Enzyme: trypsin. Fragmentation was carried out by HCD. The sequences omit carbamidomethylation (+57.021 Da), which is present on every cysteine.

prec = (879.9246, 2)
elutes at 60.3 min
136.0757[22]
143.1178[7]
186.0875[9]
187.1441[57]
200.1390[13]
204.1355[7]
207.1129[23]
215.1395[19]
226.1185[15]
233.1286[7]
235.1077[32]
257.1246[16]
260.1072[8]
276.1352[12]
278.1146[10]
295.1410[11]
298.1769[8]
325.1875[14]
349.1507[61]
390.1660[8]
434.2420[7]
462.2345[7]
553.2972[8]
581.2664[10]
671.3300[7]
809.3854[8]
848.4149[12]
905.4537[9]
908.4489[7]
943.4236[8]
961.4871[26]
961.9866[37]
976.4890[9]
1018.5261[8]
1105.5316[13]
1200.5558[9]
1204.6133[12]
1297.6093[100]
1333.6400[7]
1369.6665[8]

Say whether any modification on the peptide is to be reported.
No, nothing to report.

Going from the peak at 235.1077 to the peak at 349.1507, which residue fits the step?
Delta = 114.0430; match: asparagine (N) (residue mass 114.0429).

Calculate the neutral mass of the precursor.
1757.835 Da, obtained as 2 × (m/z − 1.00728).

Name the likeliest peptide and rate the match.
  AYNIPYEVVETSMSR [very high, 99%]

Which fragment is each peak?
{"136.0757": "immonium Y", "207.1129": "a2+", "235.1077": "b2+", "278.1146": "int YN", "325.1875": "int NIP", "349.1507": "b3+", "390.1660": "int PYE", "434.2420": "a4+", "462.2345": "b4+", "581.2664": "y5+", "809.3854": "y7+", "908.4489": "y8+", "1200.5558": "y10+", "1297.6093": "y11+"}

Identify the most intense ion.
You are looking at y11+ at m/z 1297.6093, which corresponds to the last 11 residues (PYEVVETSMSR), charge 1+.

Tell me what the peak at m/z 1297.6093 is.
Peak m/z 1297.6093 -> y11+: the last 11 residues (PYEVVETSMSR), charge 1+.

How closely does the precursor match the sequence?
Expected m/z 879.9220; deviation +3.0 ppm.